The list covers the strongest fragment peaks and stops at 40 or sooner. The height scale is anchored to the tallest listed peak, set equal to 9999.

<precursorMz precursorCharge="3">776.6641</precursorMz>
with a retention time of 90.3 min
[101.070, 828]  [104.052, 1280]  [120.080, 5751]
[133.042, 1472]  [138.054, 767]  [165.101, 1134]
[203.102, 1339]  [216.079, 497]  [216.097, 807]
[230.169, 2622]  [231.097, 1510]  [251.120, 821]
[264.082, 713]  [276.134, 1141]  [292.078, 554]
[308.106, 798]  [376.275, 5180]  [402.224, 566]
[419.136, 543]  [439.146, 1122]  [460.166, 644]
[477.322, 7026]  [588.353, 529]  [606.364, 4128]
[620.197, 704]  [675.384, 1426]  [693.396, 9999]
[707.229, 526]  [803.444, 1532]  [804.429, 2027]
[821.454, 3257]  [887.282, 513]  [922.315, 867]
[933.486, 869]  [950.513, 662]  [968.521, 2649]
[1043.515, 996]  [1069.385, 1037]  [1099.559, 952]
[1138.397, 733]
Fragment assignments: 693.396 = y4, 477.322 = y2, 120.080 = imm(F), 376.275 = y1, 606.364 = y3, 821.454 = y5, 968.521 = y6, 230.169 = intact tag, 804.429 = y5-NH3, 803.444 = y5-H2O, 231.097 = b2, 133.042 = imm(C(cam)), 675.384 = y4-H2O, 203.102 = a2, 104.052 = imm(M), 276.134 = int(QF), 439.146 = int(FC[Carbamidomethyl]M), 1069.385 = b9, 1099.559 = y7, 922.315 = b8, 101.070 = imm(Q), 216.097 = int(SQ), 308.106 = int(FC[Carbamidomethyl]), 264.082 = int(C[Carbamidomethyl]M-CO), 620.197 = b5, 950.513 = y6-H2O, 460.166 = b4, 402.224 = y5-H2O²⁺, 292.078 = int(C[Carbamidomethyl]M), 588.353 = y3-H2O, 707.229 = b6
Possible sequences:
1. TENDC[Carbamidomethyl]SSQFC[Carbamidomethyl]MFQSETK[TMT6plex]	0.99
Molecular formula: C92[13C]4H147N24[15N]O36S3
Monoisotopic mass: 2326.9707 Da
Matched intensity: 90%
Bond coverage: 13 of 16
Protein match: Serotransferrin (TF, A0ABI7XZV6)
Neutral mass: 2326.970 Da

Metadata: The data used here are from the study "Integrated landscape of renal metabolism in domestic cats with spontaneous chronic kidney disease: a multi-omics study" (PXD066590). Derived from Felis catus. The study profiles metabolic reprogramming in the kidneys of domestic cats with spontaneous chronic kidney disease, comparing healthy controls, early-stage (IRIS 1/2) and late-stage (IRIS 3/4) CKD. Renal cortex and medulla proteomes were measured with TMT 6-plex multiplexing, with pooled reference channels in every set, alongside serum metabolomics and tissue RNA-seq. Peptides were generated by digestion with trypsin. MS used: Orbitrap Fusion Lumos.